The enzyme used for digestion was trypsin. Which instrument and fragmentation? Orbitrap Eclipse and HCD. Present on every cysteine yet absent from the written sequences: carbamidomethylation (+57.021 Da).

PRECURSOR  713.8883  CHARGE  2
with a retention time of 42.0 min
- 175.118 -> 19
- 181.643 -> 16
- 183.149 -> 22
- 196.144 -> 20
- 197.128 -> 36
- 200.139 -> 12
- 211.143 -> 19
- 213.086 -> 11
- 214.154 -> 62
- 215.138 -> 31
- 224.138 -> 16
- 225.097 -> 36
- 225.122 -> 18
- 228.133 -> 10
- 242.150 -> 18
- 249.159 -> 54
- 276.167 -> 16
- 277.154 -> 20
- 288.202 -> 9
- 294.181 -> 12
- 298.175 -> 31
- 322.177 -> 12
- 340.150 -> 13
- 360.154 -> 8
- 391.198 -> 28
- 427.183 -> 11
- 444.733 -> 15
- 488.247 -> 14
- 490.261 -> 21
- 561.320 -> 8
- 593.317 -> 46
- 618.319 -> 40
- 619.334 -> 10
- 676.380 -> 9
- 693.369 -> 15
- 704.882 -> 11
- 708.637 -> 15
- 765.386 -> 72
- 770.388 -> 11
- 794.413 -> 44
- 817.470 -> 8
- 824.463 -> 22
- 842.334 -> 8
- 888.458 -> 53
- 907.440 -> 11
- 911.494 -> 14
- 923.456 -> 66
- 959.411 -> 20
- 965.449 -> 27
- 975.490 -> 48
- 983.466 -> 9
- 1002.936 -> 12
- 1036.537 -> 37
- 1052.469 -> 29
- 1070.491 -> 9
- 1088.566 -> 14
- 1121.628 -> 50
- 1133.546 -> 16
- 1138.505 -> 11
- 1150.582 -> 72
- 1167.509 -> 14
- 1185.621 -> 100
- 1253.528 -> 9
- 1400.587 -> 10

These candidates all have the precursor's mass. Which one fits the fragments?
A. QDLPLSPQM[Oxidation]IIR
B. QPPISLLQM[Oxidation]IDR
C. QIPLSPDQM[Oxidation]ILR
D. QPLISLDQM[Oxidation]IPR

Candidate C: QIPLSPDQM[Oxidation]ILR.

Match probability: 0.99
Fragment assignments: 175.118 -> y1; 214.154 -> a2; 224.138 -> b2-H2O; 225.122 -> b2-NH3; 242.150 -> b2; 288.202 -> y2; 298.175 -> int. PLS; 322.177 -> b3-NH3; 444.733 -> y7^2; 488.247 -> y8^2; 561.320 -> y10-CH4SO^2; 593.317 -> y10^2; 676.380 -> y5; 704.882 -> prec-H2O^2; 824.463 -> y7-CH4SO; 888.458 -> y7; 911.494 -> y8-CH4SO; 975.490 -> y8; 1088.566 -> y9; 1121.628 -> y10-CH4SO; 1185.621 -> y10